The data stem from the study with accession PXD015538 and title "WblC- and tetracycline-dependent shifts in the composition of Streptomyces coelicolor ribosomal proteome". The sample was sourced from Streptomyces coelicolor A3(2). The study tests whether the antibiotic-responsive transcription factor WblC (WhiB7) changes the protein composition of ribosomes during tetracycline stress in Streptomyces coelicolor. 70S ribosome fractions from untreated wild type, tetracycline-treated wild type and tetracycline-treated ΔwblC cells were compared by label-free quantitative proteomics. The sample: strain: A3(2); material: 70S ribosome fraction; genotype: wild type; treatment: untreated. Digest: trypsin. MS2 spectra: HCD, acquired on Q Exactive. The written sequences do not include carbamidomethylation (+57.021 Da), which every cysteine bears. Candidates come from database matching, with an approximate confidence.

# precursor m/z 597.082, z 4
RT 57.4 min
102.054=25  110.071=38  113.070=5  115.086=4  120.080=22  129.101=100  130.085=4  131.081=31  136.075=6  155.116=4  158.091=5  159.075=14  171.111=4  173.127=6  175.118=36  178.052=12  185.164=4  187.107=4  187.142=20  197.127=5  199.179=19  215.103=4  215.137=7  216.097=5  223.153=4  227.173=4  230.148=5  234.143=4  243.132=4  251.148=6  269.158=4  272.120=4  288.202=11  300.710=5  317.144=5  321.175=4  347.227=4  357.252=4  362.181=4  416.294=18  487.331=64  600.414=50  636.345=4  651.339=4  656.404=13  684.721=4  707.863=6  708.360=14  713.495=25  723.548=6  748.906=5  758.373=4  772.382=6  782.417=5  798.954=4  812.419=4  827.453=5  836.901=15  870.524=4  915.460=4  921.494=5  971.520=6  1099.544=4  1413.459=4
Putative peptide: SAGTKASELRELGNEELLAKLR, 99%
Modified residues: none; Molecular formula: C101H177N31O35; Matched intensity: 50%; Backbone bonds with an ion: 11 of 21; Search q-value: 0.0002; Order taken from the database: S1-A2, K5-N14
Ions assigned: 175.118 -> y1; 288.202 -> y2; 416.294 -> y3; 487.331 -> y4; 600.414 -> y5; 300.710 -> y5++; 713.495 -> y6; 357.252 -> y6++; 159.075 -> b2; 216.097 -> b3; 317.144 -> b4; 707.863 -> b14++; 772.382 -> b15++; 836.901 -> b16++; 158.091 -> y1-NH3; 131.081 -> a2; 171.111 -> int LG; 199.179 -> int LL-CO; 215.137 -> int EL-CO; 227.173 -> int LL; 230.148 -> int TK; 243.132 -> int EL; 102.054 -> immonium E